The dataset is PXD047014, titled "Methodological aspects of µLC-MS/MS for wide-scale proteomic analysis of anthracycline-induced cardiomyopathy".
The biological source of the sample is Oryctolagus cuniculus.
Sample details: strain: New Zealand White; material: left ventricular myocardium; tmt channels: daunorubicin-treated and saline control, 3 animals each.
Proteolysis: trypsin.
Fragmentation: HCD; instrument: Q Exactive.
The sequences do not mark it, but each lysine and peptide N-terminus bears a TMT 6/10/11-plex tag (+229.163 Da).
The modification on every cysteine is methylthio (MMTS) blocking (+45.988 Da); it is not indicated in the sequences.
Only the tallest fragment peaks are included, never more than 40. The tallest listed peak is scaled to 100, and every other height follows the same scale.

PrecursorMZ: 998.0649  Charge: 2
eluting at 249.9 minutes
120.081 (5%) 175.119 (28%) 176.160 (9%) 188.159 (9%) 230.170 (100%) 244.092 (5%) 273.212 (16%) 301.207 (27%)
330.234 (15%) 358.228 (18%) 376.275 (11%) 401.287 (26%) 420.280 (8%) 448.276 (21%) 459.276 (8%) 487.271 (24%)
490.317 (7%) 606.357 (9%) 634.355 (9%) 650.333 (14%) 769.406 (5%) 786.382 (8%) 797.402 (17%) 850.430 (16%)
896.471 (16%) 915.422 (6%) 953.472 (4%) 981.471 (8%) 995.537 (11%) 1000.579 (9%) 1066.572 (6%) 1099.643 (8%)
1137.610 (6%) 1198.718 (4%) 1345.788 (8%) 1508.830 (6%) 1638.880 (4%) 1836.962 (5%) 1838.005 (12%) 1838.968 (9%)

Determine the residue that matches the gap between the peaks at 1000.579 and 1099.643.
Gap: 99.064 | Match: valine (V) | Residue mass: 99.068

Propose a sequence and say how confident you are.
{"QEYFVVAATLQDIIR": 0.99}

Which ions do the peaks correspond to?
175.119 y1; 401.287 y3; 1000.579 y9; 1099.643 y10; 1198.718 y11; 1345.788 y12; 358.228 b1; 487.271 b2; 650.333 b3; 797.402 b4; 896.471 b5; 995.537 b6; 1066.572 b7; 1137.610 b8; 330.234 a1; 459.276 a2; 769.406 a4; 244.092 int(QD); 120.081 Imm-F; 230.170 intact tag
Probably mixed in: AFWSEMVECFNK, 2+, precursor 997.98. Ions: 376.275 y1; 448.276 b2; 490.317 y2; 634.355 b3; 786.382 y4; 850.430 b5; 915.422 y5; 981.471 b6